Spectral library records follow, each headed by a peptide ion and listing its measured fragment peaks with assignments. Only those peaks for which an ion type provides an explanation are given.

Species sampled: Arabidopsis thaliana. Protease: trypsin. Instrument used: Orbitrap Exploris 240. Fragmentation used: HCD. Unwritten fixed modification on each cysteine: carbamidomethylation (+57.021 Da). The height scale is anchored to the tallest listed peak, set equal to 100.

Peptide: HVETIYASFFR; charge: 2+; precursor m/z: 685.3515
(136.076 100) <imm Y>
(120.081 87) <imm F>
(175.119 74) <y1>
(110.072 73) <imm H>
(209.140 53) <a2>
(1133.566 52) <y9>
(237.135 33) <b2>
(1232.632 25) <y10>
(305.162 20) <y2-NH3>
(158.093 19) <y1-NH3>
(1004.520 15) <y8>
(790.389 14) <y6>
(348.167 9) <b3-H2O>
ID confidence: 99%